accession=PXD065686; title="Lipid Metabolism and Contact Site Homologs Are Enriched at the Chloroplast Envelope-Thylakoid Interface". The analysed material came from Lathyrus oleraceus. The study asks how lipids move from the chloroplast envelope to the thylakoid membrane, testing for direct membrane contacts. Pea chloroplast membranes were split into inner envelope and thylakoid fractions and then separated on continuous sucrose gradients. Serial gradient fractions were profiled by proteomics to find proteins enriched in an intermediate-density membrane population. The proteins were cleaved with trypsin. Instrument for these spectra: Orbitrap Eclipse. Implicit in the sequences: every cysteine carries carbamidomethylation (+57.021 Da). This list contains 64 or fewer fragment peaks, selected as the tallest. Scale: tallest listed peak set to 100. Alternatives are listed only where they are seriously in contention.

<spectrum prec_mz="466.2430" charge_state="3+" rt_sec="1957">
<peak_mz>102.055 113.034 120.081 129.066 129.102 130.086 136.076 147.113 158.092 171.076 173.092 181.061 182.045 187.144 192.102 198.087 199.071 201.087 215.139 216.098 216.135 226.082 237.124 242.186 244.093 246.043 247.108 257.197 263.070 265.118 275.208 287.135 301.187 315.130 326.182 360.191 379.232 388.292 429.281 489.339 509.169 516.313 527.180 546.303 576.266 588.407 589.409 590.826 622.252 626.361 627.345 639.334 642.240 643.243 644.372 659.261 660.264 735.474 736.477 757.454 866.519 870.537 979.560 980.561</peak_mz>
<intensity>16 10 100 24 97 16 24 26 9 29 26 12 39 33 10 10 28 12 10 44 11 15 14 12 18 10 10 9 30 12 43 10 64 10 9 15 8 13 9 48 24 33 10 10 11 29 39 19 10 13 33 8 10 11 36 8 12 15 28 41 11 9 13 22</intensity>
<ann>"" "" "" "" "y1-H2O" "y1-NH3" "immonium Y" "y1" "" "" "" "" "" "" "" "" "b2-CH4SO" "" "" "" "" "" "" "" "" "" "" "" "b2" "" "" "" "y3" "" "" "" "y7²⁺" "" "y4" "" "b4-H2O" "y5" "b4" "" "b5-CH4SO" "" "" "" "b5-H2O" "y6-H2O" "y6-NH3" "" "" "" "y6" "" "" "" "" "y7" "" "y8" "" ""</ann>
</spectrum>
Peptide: DM(ox)YTIIQSKPGK
Confidence: secure
Backbone bonds with an ion: 8 of 11 | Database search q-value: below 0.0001 | Protein: PsbQ-like protein 3, chloroplastic (KIW84_054141, A0A9D5AHS7) | Residues: 117-128 | Precursor neutral mass: 1395.707 Da | Order not fixed by the main ion series: D1-M2, Y3-T4, P10-G11
Apparently also in the isolation window: TNAENEFVTIKK, 3+, precursor 465.25. Ions: b2 216.098, y2 275.208, b3 287.135, y3 388.292, y4 489.339, y5 588.407, b6 659.261, y6 735.474